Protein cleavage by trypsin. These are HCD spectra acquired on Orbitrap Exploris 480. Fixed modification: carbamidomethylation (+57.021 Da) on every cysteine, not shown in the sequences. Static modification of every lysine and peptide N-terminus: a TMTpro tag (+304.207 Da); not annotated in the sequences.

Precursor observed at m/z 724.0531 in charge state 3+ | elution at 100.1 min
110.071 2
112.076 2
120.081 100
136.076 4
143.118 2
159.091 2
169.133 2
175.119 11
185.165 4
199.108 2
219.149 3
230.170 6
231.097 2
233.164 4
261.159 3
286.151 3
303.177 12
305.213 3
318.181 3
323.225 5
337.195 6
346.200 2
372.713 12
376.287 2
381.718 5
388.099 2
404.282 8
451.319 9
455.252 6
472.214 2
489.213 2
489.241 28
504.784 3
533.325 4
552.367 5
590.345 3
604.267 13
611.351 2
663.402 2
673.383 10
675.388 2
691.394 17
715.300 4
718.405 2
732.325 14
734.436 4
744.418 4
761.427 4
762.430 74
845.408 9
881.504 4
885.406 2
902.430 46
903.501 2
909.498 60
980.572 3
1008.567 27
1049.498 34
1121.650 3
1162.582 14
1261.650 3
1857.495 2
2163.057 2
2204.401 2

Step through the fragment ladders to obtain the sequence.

The neutral mass of the precursor (m/z 724.0531, 3+) is 2169.137 Da.

The y ions, taken from the C-terminus, build up from water plus a proton (19.018):
y1 175.119: +156.101 = R
y2 303.177: +128.058 = Q
y? 489.241: +186.064 = tentatively W, or A + D, or E + G, order unknown
y? 604.267: +115.026 = D
y? 732.325: +128.058 = Q
y? 845.408: +113.083 = L/I
y? 902.430: +57.022 = G
y? 1049.498: +147.068 = F
y? 1162.582: +113.084 = L/I
y? 1261.650: +99.068 = V
Subtract the last y ion from the whole peptide (MH+): 908.49 = a gap, left open

In the b series, reading runs from the N-terminus and begins at a proton (1.007):
b1 404.282: +403.275 = V with the terminal +304.21
b2 533.325: +129.043 = E
b3 590.345: +57.020 = G
b4 691.394: +101.049 = T
b5 762.430: +71.036 = A
b6 909.498: +147.068 = F
b7 1008.567: +99.069 = V
b8 1121.650: +113.083 = L/I

That gives VEGTAFVLFGLQD[gap 186.064]QR; these steps do not settle the rest. L stands for leucine or isoleucine, which have the same mass.

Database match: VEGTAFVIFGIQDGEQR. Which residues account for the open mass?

GE accounts for the 186.064 gap (calc. 186.064).
Total: 2169.139 Da calculated, 2169.137 Da from the precursor.

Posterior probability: 0.99
Peak labels: F immonium = 120.081, b5 = 762.430, b6 = 909.498, y8 = 902.430, y9 = 1049.498, y4 = 489.241, b7 = 1008.567, b4 = 691.394, y6 = 732.325, y10 = 1162.582, y5 = 604.267, y2 = 303.177, y1 = 175.119, b4-H2O = 673.383, y7 = 845.408, b1 = 404.282, b5-H2O = 744.418, b2 = 533.325, y6-NH3 = 715.300, a5 = 734.436, a6 = 881.504, IF-CO internal = 233.164, y2-NH3 = 286.151, intact tag = 305.213, b8 = 1121.650, y11 = 1261.650, a7 = 980.572, IF internal = 261.159, AFV internal = 318.181, b3 = 590.345, a1 = 376.287, y8-NH3 = 885.406, y4-NH3 = 472.214, a4 = 663.402